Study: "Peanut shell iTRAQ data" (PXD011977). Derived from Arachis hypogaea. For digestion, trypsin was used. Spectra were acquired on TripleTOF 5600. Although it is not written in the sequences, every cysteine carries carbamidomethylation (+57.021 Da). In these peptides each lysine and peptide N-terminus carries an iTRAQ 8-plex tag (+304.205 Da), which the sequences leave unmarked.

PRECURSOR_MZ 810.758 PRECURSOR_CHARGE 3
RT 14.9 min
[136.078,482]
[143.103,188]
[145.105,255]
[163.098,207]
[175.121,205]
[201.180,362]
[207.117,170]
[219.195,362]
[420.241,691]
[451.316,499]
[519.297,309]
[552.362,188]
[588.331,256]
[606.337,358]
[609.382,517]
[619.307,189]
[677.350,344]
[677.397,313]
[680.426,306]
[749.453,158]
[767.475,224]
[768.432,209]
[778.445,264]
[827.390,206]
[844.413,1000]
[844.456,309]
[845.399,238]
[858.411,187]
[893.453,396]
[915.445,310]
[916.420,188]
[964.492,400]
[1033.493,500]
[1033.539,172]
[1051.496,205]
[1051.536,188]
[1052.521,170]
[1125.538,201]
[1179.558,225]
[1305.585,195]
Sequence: DVSATDASFSGSYASAGTK
Confidence: 99%
Calculated monoisotopic mass: 2429.2172 Da | Neutral mass: 2429.252 Da
Assignments: imm(Y) (136.078), b1 (420.241), y1 (451.316), y2 (552.362), b3-H2O (588.331), b3 (606.337), y3 (609.382), y4 (680.426), y5-H2O (749.453), b6 (893.453), b7 (964.492), b8-H2O (1033.493), b8 (1051.536)